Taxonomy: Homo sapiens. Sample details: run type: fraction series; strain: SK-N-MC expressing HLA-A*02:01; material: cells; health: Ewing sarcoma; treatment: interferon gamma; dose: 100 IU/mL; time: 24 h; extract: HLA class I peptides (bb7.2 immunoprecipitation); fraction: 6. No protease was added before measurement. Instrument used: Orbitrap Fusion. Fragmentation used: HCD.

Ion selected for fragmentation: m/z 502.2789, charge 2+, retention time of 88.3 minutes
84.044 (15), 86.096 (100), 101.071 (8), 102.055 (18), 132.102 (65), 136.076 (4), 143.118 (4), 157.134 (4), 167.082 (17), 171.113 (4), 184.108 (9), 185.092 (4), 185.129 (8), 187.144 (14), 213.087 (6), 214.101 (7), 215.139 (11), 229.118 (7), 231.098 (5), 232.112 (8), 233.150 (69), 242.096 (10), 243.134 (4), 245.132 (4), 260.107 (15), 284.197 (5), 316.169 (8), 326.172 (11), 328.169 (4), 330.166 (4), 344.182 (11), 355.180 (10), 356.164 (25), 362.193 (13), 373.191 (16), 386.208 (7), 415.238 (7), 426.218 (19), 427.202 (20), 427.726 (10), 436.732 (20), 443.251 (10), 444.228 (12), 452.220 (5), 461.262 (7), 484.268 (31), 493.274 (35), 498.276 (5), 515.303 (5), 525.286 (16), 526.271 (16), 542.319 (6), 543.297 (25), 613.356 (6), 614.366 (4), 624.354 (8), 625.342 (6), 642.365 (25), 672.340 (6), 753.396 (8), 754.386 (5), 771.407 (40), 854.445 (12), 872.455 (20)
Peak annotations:
* 84.044 = Imm-E-H2O
* 86.096 = Imm-L/I
* 101.071 = a(1)
* 102.055 = Imm-E
* 132.102 = y(1)
* 143.118 = int. AV-CO
* 157.134 = int. LA-CO
* 171.113 = int. AV
* 185.129 = int. LA
* 213.087 = int. ET-H2O
* 215.139 = y(2)-H2O
* 229.118 = int. VE
* 231.098 = int. ET
* 232.112 = a(2)
* 233.150 = y(2)
* 242.096 = b(2)-H2O
* 245.132 = int. ML
* 260.107 = b(2)
* 284.197 = int. LAV
* 316.169 = int. MLA
* 330.166 = int. VET
* 344.182 = y(3)-H2O
* 355.180 = b(3)-H2O
* 356.164 = b(3)-NH3
* 362.193 = y(3)
* 373.191 = b(3)
* 415.238 = int. MLAV
* 426.218 = b(4)-H2O
* 427.202 = b(4)-NH3
* 443.251 = y(4)-H2O
* 444.228 = b(4)
* 461.262 = y(4)
* 493.274 = p-H2O^2+
* 515.303 = a(5)
* 525.286 = b(5)-H2O
* 526.271 = b(5)-NH3
* 542.319 = y(5)-H2O
* 543.297 = b(5)
* 613.356 = y(6)-H2O
* 614.366 = a(6)
* 624.354 = b(6)-H2O
* 625.342 = b(6)-NH3
* 642.365 = b(6)
* 753.396 = b(7)-H2O
* 754.386 = b(7)-NH3
* 771.407 = b(7)
* 854.445 = b(8)-H2O
* 872.455 = b(8)
Peptide matches:
1. QMLAVVETI (99%)
Mods: none
Chemical formula: C44H78N10O14S
Calculated monoisotopic mass: 1002.5420 Da
Bonds covered: 7 of 8
Source protein: Very-long-chain (3R)-3-hydroxyacyl-CoA dehydratase 3 (HACD3, Q9P035)
Location: 195-203
Neutral mass: 1002.543 Da